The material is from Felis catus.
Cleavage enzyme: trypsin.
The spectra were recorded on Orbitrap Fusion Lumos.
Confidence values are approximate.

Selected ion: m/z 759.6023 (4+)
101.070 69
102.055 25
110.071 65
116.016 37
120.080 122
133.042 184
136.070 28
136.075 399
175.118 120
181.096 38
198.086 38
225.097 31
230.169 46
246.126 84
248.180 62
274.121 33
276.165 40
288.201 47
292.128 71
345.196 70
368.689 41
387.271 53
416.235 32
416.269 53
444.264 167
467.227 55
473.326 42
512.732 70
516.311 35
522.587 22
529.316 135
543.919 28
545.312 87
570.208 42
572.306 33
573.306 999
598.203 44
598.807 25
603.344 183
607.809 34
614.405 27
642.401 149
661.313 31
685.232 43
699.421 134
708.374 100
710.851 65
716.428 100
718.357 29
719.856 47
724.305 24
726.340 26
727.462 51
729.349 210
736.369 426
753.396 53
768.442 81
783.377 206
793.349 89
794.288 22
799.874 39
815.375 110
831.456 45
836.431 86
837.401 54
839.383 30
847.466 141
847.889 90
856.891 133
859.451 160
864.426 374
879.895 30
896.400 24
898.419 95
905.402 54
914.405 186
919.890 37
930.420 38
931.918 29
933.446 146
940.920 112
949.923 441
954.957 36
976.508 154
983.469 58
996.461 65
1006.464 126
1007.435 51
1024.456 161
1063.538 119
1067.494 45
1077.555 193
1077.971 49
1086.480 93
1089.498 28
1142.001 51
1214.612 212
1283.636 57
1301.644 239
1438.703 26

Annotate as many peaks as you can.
[(175.118, "y1"), (288.201, "y2"), (387.271, "y3"), (516.311, "y4"), (603.344, "y5"), (716.428, "y6"), (847.466, "y7"), (976.508, "y8"), (1077.555, "y9"), (1214.612, "y10"), (607.809, "y10 2+"), (1301.644, "y11"), (1438.703, "y12"), (719.856, "y12 2+"), (799.874, "y13 2+"), (856.891, "y14 2+"), (914.405, "y15 2+"), (949.923, "y16 2+"), (1006.464, "y17 2+"), (1086.480, "y18 2+"), (345.196, "b1"), (444.264, "b2"), (573.306, "b3"), (736.369, "b4"), (864.426, "b5"), (1024.456, "b6"), (598.807, "y10-H2O 2+"), (1283.636, "y11-H2O"), (710.851, "y12-H2O 2+"), (847.889, "y14-H2O 2+"), (905.402, "y15-H2O 2+"), (940.920, "y16-H2O 2+"), (1077.971, "y18-NH3 2+"), (1142.001, "y19-NH3 2+"), (718.357, "b4-H2O"), (1007.435, "b6-NH3"), (416.269, "a2"), (545.312, "a3"), (708.374, "a4"), (836.431, "a5"), (996.461, "a6"), (225.097, "int(HS)"), (246.126, "int(C(cam)I-CO)"), (274.121, "int(C(cam)I)"), (292.128, "int(YQ)"), (101.070, "imm(Q)"), (102.055, "imm(E)"), (110.071, "imm(H)"), (133.042, "imm(C(cam))"), (136.075, "imm(Y)"), (230.169, "intact tag")]

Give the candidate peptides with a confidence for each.
(tmt)-DVEYQC(cam)IADNC(cam)HSHTEMISEVLR
Chance of being right: 99%
Lower-ranked matches: none

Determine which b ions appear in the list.
b1, b2, b3, b4, b5 and b6.

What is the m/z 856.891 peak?
The m/z 856.891 peak is y14 2+, meaning the last 14 residues (NCHSHTEMISEVLR), charge 2+.

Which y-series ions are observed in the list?
y1, y2, y3, y4, y5, y6, y7, y8, y9, y10, y11, y12, y13, y14, y15, y16, y17 and y18.